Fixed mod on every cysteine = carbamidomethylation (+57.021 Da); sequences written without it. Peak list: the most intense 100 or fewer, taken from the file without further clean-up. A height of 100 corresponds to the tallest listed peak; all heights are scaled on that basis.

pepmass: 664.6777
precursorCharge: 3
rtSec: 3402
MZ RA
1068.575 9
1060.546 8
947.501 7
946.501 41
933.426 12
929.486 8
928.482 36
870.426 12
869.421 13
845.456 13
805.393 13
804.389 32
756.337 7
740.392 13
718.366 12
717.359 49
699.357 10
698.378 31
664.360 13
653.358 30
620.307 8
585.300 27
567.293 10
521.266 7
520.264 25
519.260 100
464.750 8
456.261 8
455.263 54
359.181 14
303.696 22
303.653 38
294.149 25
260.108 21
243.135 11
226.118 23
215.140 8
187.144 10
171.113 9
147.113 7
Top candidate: ADGNKVIFTLESPTPQM[Oxidation]K
Confidence in the match: very strong
Next best: none close
Mods: oxidation on M17
Mass error: +4.0 ppm
Explained intensity: 80%
Bonds covered: 11 of 17
Protein match: Peptide ABC transporter substrate-binding protein (IGS65_006550, A0AAX1K1D8)
Organism: Streptococcus mutans
Observed mass: 1991.011 Da
Residues the ladder does not order: A1-V6, P15-Q16
Peak annotations: 147.113 (y1); 187.144 (int TL-CO); 215.140 (int TL); 226.118 (int PQ); 243.135 (int LE); 294.149 (y2); 359.181 (y6^2); 455.263 (y4-CH4SO); 464.750 (b9-H2O^2); 519.260 (y4); 520.264 (y4 iso1); 521.266 (y4 iso2); 567.293 (b6-H2O); 585.300 (b6); 620.307 (y5); 653.358 (y6-CH4SO); 698.378 (b7); 699.357 (y6-H2O); 717.359 (y6); 718.366 (y6 iso1); 740.392 (y7-CH4SO); 804.389 (y7); 805.393 (y7 iso1); 845.456 (b8); 928.482 (b9-H2O); 929.486 (b9-H2O iso1); 933.426 (y8); 946.501 (b9); 947.501 (b9 iso1)

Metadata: Organism of origin: Streptococcus mutans serotype C. Conditions of this sample: material: cytoplasmic membrane; medium: Terleckyj defined medium; genotype: wild type. Protein cleavage by trypsin. MS instrument: Q Exactive HF.